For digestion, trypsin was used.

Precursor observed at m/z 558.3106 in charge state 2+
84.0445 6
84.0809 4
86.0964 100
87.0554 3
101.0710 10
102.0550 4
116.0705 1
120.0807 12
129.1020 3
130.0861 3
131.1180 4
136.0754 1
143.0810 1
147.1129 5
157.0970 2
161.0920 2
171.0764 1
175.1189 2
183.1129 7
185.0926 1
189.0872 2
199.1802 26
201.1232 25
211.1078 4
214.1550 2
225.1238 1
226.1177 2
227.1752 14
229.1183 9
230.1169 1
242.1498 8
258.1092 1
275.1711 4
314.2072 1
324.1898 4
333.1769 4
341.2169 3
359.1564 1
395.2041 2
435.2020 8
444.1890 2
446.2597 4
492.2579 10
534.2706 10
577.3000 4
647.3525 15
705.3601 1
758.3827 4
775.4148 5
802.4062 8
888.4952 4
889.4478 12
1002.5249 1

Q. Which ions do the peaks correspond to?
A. 147.1129 (y1 +K), 333.1769 (y3 +GE), 446.2597 (y4 +I), 577.3000 (y5 +M), 705.3601 (y6 +Q), 802.4062 (y7 +P), 889.4478 (y8 +S), 1002.5249 (y9 +L), 227.1752 (b2 +IL), 314.2072 (b3 +S), 129.1020 (y1-H2O), 130.0861 (y1-NH3), 199.1802 (a2), 157.0970 (int SP-CO), 183.1129 (int LS-H2O), 185.0926 (int SP), 201.1232 (int LS), 226.1177 (int PQ), 444.1890 (int SPQM), 84.0445 (imm(E-H2O)), 84.0809 (imm(K-NH3)), 86.0964 (imm(L/I)), 101.0710 (imm(Q)), 102.0550 (imm(E))

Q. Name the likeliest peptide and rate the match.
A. ILSPQMIGEK
Probability: 99%